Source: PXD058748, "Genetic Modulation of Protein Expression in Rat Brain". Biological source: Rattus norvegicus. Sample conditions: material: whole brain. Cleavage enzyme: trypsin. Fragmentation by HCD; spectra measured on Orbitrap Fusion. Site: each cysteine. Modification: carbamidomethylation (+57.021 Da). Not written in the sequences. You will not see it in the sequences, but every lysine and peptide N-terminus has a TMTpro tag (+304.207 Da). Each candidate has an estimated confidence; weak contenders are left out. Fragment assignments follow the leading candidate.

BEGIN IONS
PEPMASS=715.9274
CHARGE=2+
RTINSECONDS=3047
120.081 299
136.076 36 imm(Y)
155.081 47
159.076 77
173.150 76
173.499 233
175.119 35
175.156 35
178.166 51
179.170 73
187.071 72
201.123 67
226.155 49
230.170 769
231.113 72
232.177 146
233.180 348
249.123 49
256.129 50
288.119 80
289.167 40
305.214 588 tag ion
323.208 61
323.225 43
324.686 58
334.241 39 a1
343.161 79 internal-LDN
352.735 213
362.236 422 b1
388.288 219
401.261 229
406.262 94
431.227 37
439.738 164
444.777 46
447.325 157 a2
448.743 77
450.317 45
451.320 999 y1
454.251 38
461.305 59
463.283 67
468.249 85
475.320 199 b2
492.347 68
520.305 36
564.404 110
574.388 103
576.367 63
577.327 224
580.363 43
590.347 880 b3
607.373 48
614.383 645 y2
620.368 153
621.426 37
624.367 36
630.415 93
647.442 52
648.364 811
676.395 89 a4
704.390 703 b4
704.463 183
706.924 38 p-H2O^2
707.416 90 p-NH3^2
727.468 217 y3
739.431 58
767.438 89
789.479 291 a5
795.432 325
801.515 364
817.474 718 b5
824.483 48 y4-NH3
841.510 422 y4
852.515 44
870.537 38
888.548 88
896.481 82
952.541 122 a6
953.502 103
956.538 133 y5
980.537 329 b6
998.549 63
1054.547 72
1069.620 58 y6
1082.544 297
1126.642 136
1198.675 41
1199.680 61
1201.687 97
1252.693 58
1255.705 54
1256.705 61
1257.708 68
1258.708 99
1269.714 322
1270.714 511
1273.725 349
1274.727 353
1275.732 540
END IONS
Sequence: GLDNLYK
Assignment confidence: leaning, 80%
Close rivals: GLDNIYK - doubtful, 15%
Neutral mass: 1429.840 Da